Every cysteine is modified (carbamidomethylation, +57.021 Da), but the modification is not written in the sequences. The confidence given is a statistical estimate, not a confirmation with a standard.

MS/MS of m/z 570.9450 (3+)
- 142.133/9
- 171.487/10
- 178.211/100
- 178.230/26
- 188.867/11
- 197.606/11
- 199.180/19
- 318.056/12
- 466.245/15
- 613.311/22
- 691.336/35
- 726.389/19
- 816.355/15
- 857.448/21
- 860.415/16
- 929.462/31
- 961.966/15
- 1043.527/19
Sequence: RYWNAYMLFYQR (0.90)
Calculated monoisotopic mass: 1709.8137 Da | Explained intensity: 28% | Bond coverage: 5 of 11 | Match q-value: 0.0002 | From protein: Ubiquitin carboxyl-terminal hydrolase 24 (USP24, Q9UPU5) | Position in protein: 2030-2041 | Order not shown by the fragments: R1-A5, Y10-R12
What each peak is:
y3	466.25
y4	613.31
y5	726.39
y6	857.45
b5	691.34

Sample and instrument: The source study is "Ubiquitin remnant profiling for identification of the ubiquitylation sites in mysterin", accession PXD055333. The sample analysed here came from Homo sapiens. Recorded for this sample: strain: HEK293T; material: cells; extract: K-ε-GG ubiquitin remnant peptide enrichment. The digestion used trypsin. Spectra were acquired by HCD fragmentation; the instrument was Orbitrap Fusion Lumos.